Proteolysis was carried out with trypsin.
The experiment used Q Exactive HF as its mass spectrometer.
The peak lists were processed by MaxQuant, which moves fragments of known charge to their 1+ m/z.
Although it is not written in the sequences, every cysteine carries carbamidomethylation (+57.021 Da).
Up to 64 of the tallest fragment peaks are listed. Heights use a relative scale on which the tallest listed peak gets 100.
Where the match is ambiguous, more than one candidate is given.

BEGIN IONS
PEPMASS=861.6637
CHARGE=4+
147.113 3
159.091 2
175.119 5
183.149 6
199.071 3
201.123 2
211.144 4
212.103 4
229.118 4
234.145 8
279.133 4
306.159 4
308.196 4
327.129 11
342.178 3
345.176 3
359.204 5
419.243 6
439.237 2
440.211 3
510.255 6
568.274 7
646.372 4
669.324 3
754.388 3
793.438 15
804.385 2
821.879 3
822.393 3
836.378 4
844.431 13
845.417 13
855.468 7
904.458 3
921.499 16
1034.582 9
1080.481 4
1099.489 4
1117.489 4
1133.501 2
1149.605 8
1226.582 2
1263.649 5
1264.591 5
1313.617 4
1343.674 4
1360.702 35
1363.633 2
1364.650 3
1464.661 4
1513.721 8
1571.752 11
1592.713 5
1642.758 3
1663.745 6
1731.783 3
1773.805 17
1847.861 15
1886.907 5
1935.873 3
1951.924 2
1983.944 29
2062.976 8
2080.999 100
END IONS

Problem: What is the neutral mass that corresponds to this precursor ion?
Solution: A neutral mass of 3442.626 Da follows from (m/z − 1.00728) × 4.

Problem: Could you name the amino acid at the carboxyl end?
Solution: K (lysine).

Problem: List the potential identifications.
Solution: IDEGQEDKTTFVPPIMETVSSFRPNDFESK
Confidence: near certain, 99%
Alternatives: none

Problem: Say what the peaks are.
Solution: 2080.999 is y18; 1983.944 is y17; 1773.805 is y15; 327.129 is int(PND); 2062.976 is y18-H2O; 234.145 is y2; 1513.721 is y13; 510.255 is y4; 183.149 is int(PI-CO); 1886.907 is y16; 836.378 is y7; 212.103 is int(PN); 1117.489 is b10; 1313.617 is y11; 211.144 is int(PI); 308.196 is int(PPI); 1099.489 is b10-H2O; 229.118 is b2; 147.113 is y1; 821.879 is y14^2; 669.324 is int(PPIMET); 1642.758 is y14; 345.176 is y3-H2O; 439.237 is int(PPIM); 1226.582 is y10; 201.123 is a2; 1363.633 is b12

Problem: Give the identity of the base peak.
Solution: The ion y18 accounts for m/z 2080.999: the last 18 residues (PPIMETVSSFRPNDFESK), charge 1+.

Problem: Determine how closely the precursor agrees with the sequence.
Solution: From the calculated m/z, 861.6632, an error of +0.5 ppm follows.

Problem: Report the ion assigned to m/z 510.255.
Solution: The ion y4 accounts for m/z 510.255: the last 4 residues (FESK), charge 1+.

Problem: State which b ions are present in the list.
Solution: b2, b10 and b12.